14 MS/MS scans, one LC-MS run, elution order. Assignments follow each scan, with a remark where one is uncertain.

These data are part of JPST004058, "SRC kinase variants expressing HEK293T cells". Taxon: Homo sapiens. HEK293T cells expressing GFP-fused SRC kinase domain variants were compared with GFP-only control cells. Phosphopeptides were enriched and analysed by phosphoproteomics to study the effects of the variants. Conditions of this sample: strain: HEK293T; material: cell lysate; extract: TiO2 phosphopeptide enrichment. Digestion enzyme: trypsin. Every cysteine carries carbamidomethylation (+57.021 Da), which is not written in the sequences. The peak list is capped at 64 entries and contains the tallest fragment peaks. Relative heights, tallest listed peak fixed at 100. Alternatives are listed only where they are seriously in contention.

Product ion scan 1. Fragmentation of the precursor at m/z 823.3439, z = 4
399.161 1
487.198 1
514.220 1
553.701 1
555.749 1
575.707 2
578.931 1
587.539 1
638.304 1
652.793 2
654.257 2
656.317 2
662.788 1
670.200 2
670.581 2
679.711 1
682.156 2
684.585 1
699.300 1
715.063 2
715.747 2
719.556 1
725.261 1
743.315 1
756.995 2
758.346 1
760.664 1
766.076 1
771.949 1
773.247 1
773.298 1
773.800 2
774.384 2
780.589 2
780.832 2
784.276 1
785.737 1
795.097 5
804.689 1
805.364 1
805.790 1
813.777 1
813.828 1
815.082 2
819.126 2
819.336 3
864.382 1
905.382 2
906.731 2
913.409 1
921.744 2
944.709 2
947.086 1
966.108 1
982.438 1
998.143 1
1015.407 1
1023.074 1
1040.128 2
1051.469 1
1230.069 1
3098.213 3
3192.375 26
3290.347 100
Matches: {"DGQGTAGGHGSGGGQRPGGGHGS[Phospho]GGGQGPGDGHGSGGGK": "25%", "DGQGTAGGHGS[Phospho]GGGQRPGGGHGSGGGQGPGDGHGSGGGK": "20%", "DGQGT[Phospho]AGGHGSGGGQRPGGGHGSGGGQGPGDGHGSGGGK": "15%"}
The site of the modification is ambiguous.
Fragment ions, taking the likeliest candidate:
656.317	y8
982.438	y12
555.749	y13(2+)
638.304	y8-H2O
3290.347	prec

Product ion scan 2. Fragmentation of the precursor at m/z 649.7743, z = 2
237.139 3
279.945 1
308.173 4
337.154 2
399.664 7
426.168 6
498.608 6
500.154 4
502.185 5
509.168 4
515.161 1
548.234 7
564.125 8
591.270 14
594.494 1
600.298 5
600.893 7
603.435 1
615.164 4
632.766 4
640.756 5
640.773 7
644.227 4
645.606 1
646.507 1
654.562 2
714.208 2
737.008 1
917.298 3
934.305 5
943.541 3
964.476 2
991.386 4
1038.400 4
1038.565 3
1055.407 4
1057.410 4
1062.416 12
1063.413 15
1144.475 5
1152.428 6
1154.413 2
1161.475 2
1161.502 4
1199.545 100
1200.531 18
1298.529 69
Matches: {"HVATEY[Phospho]QENK": "90%"}
Modifications: phosphorylation on Y6
Monoisotopic mass: 1297.5340 Da
Mass error: +0.0 ppm
Matched intensity: 16%
Fragment ions:
991.386	y7
1062.416	y8
1161.475	y9
237.139	b2
308.173	b3
1038.400	b8
1152.428	b9
1144.475	y9-NH3
640.773	prec-H2O(2+)
1063.413	y8 iso1

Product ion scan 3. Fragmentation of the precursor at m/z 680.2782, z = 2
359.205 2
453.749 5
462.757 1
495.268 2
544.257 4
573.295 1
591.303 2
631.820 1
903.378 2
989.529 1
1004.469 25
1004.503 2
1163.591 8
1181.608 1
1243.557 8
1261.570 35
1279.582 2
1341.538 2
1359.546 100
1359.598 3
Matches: {"SST[Phospho]PPRQS[Phospho]PSR": "75%", "S[Phospho]STPPRQS[Phospho]PSR": "10%", "SS[Phospho]TPPRQS[Phospho]PSR": "5%"}
The site of the modification is ambiguous.
Fragment ions, taking the likeliest candidate:
359.205	y3
1004.469	y8
453.749	y8-H3PO4(2+)
544.257	y9-H3PO4(2+)
903.378	b8-H3PO4
1359.546	prec

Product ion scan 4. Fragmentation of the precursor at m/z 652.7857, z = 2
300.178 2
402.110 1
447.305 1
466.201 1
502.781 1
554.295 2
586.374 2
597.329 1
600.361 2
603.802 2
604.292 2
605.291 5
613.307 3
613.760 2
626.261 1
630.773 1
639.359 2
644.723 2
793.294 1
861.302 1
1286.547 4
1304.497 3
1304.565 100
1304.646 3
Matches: {"TTGY[Phospho]SDRPTAR": "40%", "TTGYS[Phospho]DRPTAR": "10%", "T[Phospho]TGYSDRPTAR": "5%"}
The site of the modification is ambiguous.
Fragment ions, taking the likeliest candidate:
600.361	y5
861.302	b7
603.802	prec-H3PO4(2+)
1304.565	prec

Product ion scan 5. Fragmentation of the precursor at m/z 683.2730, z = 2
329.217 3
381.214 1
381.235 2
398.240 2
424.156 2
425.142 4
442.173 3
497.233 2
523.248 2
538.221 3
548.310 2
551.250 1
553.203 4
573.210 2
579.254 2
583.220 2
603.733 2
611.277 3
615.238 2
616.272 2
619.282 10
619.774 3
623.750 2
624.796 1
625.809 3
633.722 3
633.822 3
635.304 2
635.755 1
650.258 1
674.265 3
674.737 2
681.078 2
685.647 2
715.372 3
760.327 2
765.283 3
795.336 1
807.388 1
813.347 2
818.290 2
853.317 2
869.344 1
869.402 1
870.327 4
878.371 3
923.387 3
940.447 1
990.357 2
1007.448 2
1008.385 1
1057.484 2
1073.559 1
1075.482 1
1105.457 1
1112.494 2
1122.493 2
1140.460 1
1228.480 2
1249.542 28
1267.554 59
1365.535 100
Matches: {"HGDDQPDSSS[Phospho]LK": "40%", "HGDDQPDS[Phospho]SSLK": "25%", "HGDDQPDSS[Phospho]SLK": "20%"}
The site of the modification is ambiguous.
Fragment ions, taking the likeliest candidate:
813.347	y7
1228.480	y11
425.142	b4
553.203	b5
650.258	b6
765.283	b7
329.217	y3-H3PO4
715.372	y7-H3PO4
795.336	y7-H2O
923.387	y8-H2O
674.265	prec-H2O(2+)
1365.535	prec

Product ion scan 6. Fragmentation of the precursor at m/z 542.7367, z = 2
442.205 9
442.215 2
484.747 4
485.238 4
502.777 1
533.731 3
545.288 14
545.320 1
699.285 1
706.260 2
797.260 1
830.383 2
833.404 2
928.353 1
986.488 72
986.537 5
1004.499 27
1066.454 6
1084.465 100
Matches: {"RSES[Phospho]PCLR": "80%", "RS[Phospho]ESPCLR": "10%"}
The site of the modification is ambiguous.
Fragment ions, taking the likeliest candidate:
545.288	y4
928.353	y7
797.260	b6
830.383	y7-H3PO4
442.205	b4-H3PO4
699.285	b6-H3PO4
533.731	prec-H2O(2+)
1084.465	prec

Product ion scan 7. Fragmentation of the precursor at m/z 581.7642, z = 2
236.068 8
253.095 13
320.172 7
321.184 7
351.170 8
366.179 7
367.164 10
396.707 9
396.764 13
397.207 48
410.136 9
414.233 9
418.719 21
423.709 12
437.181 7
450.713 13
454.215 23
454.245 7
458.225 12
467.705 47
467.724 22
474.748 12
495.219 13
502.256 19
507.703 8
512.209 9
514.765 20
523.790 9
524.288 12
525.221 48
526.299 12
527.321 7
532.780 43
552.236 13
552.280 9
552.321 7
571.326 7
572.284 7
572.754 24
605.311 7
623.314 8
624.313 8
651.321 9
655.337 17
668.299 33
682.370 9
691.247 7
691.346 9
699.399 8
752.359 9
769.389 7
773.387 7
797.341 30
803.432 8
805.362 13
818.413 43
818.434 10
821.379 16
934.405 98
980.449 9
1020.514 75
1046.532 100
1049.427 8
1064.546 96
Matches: {"LDHEGVTS[Phospho]PK": "95%"}
Modifications: phosphorylation on S8
Monoisotopic mass: 1161.5067 Da
Mass error: +6.1 ppm
Matched intensity: 36%
Fragment ions:
512.209	y4
668.299	y6
797.341	y7
934.405	y8
467.705	y8(2+)
1049.427	y9
525.221	y9(2+)
366.179	b3
495.219	b4
552.236	b5
651.321	b6
752.359	b7
414.233	y4-H3PO4
418.719	y8-H3PO4(2+)
821.379	b8-H3PO4
623.314	a6
532.780	prec-H3PO4(2+)
572.754	prec-H2O(2+)

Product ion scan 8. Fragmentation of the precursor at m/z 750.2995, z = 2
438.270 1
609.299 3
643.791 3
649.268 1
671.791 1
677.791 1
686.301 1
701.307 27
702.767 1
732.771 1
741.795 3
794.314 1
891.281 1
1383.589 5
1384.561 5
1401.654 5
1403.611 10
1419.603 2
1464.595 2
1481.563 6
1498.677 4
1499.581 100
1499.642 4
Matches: {"DSYSS[Phospho]RDYPSSR": "35%", "DSYS[Phospho]SRDYPSSR": "35%", "DSY[Phospho]SSRDYPSSR": "10%", "DS[Phospho]YSSRDYPSSR": "5%"}
The site of the modification is ambiguous.
Fragment ions, taking the likeliest candidate:
609.299	y5
649.268	y10(2+)
1384.561	y11
891.281	b7
643.791	y11-H3PO4(2+)
701.307	prec-H3PO4(2+)
1499.581	prec

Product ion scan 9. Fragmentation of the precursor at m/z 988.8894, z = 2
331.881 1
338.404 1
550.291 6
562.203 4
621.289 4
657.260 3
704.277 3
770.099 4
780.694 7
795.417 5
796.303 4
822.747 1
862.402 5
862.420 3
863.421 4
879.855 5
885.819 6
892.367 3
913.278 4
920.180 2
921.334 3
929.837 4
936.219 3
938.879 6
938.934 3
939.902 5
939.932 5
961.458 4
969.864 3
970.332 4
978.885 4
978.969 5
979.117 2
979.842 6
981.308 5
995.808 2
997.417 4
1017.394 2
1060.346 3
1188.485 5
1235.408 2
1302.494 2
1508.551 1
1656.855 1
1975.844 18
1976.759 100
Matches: {"GDCQTLSEGS[Phospho]PGSSQSGSR": "55%", "GDCQTLS[Phospho]EGSPGSSQSGSR": "5%"}
The site of the modification is ambiguous.
Fragment ions, taking the likeliest candidate:
621.289	y6
862.402	y9
1302.494	y13
562.203	b5
657.260	b6-H2O
1017.394	b10-H3PO4
939.902	prec-H3PO4(2+)
1976.759	prec

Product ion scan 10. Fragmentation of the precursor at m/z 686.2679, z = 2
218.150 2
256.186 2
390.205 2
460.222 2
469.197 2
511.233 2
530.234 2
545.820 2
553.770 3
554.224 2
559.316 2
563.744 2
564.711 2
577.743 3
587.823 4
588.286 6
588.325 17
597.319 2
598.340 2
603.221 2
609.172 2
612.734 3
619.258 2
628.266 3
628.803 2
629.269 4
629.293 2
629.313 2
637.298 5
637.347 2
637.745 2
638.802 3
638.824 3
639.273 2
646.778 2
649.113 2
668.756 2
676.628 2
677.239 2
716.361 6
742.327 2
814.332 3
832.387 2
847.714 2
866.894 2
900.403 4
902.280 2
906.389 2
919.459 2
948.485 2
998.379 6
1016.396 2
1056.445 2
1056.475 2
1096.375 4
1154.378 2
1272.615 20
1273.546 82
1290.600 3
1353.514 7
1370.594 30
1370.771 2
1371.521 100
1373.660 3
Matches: {"FKS[Phospho]DSGS[Phospho]LGDAK": "60%", "FKS[Phospho]DS[Phospho]GSLGDAK": "30%"}
The site of the modification is ambiguous.
Fragment ions, taking the likeliest candidate:
218.150	y2
390.205	y4
814.332	y8
1096.375	y10
612.734	y11(2+)
1154.378	b10
629.313	y7-H3PO4
716.361	y8-H3PO4
998.379	y10-H3PO4
563.744	y11-H3PO4(2+)
460.222	b4-H3PO4
1371.521	prec

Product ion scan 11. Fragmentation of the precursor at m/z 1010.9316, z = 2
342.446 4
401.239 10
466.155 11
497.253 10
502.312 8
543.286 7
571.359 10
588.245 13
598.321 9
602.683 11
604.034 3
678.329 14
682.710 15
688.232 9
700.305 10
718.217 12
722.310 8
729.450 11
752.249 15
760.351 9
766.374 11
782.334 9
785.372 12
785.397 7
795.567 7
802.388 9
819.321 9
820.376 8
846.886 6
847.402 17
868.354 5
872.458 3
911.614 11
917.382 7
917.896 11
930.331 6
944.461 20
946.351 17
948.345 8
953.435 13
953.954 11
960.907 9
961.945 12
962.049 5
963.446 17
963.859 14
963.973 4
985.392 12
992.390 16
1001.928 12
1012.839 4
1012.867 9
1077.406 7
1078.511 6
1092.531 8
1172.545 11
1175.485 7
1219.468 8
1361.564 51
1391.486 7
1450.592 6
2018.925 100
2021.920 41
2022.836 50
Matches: {"STVLTNGEAAMQSS[Phospho]NSESK": "20%", "STVLTNGEAAMQSSNSES[Phospho]K": "15%", "STVLTNGEAAMQSSNS[Phospho]ESK": "15%", "STVLTNGEAAMQS[Phospho]SNSESK": "10%"}
The site of the modification is ambiguous.
Fragment ions, taking the likeliest candidate:
946.351	y8
1077.406	y9
1219.468	y11
401.239	b4
802.388	b8
944.461	b10
598.321	b6-H2O
785.372	b8-NH3
961.945	prec-H3PO4(2+)
1001.928	prec-H2O(2+)

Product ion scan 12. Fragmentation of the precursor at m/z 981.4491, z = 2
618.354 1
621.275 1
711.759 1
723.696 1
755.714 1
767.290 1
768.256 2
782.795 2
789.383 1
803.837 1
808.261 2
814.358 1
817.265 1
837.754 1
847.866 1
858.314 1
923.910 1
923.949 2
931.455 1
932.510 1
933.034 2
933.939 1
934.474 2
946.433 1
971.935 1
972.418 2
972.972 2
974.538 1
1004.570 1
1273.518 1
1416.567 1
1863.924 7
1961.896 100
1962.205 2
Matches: {"APPAPLAASEVTNSNS[Phospho]AER": "20%", "APPAPLAASEVTNS[Phospho]NSAER": "15%", "APPAPLAASEVT[Phospho]NSNSAER": "10%", "APPAPLAAS[Phospho]EVTNSNSAER": "10%"}
The site of the modification is ambiguous.
Fragment ions, taking the likeliest candidate:
1273.518	y11
618.354	b7
1961.896	prec

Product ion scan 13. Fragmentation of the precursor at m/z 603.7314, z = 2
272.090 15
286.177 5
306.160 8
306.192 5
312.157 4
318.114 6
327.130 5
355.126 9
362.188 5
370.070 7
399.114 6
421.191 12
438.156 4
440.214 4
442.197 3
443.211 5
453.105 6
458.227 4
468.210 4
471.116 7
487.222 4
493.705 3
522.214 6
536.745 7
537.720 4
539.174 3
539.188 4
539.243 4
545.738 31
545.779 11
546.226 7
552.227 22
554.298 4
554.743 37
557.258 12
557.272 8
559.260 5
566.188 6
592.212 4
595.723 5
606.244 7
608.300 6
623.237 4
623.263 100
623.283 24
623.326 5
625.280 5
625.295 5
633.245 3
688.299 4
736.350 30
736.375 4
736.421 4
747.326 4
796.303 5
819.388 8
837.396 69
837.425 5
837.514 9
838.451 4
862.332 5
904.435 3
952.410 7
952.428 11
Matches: {"S[Phospho]SDTLAMDMR": "50%", "SS[Phospho]DTLAMDMR": "45%"}
The site of the modification is ambiguous.
Fragment ions, taking the likeliest candidate:
306.160	y2
421.191	y3
552.227	y4
623.263	y5
736.350	y6
837.396	y7
952.428	y8
370.070	b3
471.116	b4
606.244	y5-NH3
819.388	y7-H2O
468.210	y8-NH3(2+)
272.090	b3-H3PO4
453.105	b4-H2O
566.188	b5-H2O
557.258	b6-H3PO4
688.299	b7-H3PO4
554.743	prec-H3PO4(2+)
286.177	internal TLA
318.114	internal AMD

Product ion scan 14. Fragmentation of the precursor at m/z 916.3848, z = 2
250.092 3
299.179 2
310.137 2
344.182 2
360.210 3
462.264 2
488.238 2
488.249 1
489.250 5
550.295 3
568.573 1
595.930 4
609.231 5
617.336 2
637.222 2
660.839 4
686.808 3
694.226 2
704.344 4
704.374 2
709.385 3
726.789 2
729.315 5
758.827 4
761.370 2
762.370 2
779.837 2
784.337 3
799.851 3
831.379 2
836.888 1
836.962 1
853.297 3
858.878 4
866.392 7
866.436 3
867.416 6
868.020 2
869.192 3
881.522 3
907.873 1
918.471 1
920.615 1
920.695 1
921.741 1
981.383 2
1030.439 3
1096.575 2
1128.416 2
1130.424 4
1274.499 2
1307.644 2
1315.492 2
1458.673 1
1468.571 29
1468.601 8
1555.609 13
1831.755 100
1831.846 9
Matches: {"YLSPGWGSAS[Phospho]EEEPSR": "45%", "YLSPGWGS[Phospho]ASEEEPSR": "40%"}
The site of the modification is ambiguous.
Fragment ions, taking the likeliest candidate:
488.249	y4
1128.416	y10
1468.571	y13
1555.609	y14
704.344	b6
761.370	b7
729.315	y6-NH3
1030.439	y10-H3PO4
907.873	prec-NH3(2+)
1831.755	prec